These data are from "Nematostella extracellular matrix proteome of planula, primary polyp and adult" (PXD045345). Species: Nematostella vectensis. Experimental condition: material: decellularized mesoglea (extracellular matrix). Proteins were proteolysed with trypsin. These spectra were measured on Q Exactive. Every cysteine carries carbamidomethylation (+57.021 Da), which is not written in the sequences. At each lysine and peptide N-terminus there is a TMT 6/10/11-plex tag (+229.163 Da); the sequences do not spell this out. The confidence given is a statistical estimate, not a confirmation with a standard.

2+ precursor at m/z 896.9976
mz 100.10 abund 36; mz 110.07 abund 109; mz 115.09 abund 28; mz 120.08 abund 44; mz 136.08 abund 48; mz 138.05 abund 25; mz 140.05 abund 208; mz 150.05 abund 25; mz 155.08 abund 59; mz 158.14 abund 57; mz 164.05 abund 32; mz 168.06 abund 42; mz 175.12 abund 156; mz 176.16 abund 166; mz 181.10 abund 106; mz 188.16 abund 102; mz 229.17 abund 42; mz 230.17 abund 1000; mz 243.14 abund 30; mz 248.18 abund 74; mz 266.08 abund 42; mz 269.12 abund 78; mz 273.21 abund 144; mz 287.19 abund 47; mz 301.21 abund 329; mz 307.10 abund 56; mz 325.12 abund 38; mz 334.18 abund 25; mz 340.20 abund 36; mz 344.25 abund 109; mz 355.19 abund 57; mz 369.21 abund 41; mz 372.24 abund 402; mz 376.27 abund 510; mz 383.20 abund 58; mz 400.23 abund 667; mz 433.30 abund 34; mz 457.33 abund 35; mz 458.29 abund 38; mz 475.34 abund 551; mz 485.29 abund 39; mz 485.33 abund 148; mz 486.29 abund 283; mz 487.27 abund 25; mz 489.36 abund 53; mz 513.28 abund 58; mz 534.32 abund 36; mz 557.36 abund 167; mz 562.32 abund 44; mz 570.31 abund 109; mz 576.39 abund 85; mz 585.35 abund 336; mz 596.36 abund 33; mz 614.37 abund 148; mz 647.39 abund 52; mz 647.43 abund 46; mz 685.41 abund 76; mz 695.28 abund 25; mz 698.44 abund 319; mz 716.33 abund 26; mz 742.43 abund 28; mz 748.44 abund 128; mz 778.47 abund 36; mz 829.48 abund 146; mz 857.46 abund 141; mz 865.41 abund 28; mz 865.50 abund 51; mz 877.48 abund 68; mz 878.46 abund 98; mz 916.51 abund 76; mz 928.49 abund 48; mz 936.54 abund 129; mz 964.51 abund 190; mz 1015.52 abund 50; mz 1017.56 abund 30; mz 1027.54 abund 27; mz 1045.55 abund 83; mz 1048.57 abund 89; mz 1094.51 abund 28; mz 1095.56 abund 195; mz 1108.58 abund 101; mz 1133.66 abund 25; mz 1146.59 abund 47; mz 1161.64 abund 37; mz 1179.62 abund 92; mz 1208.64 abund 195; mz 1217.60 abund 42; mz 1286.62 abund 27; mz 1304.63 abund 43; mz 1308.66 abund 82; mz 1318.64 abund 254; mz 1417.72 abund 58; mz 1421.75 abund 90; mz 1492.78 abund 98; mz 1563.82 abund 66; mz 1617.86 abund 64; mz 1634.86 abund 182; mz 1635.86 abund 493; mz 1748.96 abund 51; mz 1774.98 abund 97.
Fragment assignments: 376.27 y(1) +K, 475.34 y(2) +V, 647.39 y(4) +GD, 748.44 y(5) +T, 877.48 y(6) +E, 964.51 y(7) +S, 1095.56 y(8) +M, 1208.64 y(9) +L, 1421.75 y(11) +NV, 1492.78 y(12) +A, 301.21 b(1) +A, 372.24 b(2) +A, 486.29 b(3) +N, 585.35 b(4) +V, 698.44 b(5) +L, 829.48 b(6) +M, 916.51 b(7) +S, 1045.55 b(8) +E, 1146.59 b(9) +T, 1318.64 b(11) +GD, 1417.72 b(12) +V, 457.33 y(2)-H2O, 1027.54 b(8)-H2O, 273.21 a(1), 344.25 a(2), 458.29 a(3), 557.36 a(4), 1017.56 a(8), 230.17 tag ion
Best candidate: AANVLMSETGDVK
Estimated confidence: 99%
Mods: only the fixed ones; Explained intensity: 51%; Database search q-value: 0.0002; From protein: non-specific serine/threonine protein kinase (NEMVEDRAFT_v1g135318, A7SWI4); Taxon: Nematostella vectensis